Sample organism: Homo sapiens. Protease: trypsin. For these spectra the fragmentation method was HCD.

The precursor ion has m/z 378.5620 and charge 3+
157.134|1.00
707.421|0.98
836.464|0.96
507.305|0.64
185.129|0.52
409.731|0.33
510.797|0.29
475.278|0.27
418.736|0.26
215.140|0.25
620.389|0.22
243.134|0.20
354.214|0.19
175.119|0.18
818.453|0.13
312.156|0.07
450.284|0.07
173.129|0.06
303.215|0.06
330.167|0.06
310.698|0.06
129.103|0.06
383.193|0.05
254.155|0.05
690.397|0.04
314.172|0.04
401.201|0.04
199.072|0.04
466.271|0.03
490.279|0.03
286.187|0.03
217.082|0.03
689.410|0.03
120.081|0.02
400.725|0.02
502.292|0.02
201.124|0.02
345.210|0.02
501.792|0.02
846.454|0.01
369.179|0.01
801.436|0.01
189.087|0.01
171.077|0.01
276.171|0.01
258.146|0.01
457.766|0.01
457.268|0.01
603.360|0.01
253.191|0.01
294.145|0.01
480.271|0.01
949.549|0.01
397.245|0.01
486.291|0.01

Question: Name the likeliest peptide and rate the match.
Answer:
1. IAIESLGFKR (confidence 0.99)

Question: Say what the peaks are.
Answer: {"175.12": "y1", "303.22": "y2", "450.28": "y3", "507.31": "y4", "254.16": "y4++", "620.39": "y5", "310.70": "y5++", "707.42": "y6", "354.21": "y6++", "836.46": "y7", "418.74": "y7++", "949.55": "y8", "475.28": "y8++", "510.80": "y9++", "185.13": "b2", "286.19": "y2-NH3", "490.28": "y4-NH3", "603.36": "y5-NH3", "689.41": "y6-H2O", "690.40": "y6-NH3", "345.21": "y6-H2O++", "818.45": "y7-H2O", "409.73": "y7-H2O++", "466.27": "y8-H2O++", "501.79": "y9-H2O++", "157.13": "a2", "173.13": "internal SL-CO", "189.09": "internal ES-CO", "199.07": "internal ES-H2O", "201.12": "internal SL", "215.14": "internal IE-CO", "217.08": "internal ES", "243.13": "internal IE", "258.15": "internal SLG", "276.17": "internal FK", "312.16": "internal IES-H2O", "314.17": "internal AIE", "330.17": "internal IES", "401.20": "internal AIES", "120.08": "imm(F)"}

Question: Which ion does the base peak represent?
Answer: m/z 157.134 represents a2, namely the first 2 residues (IA), charge 1+, minus CO.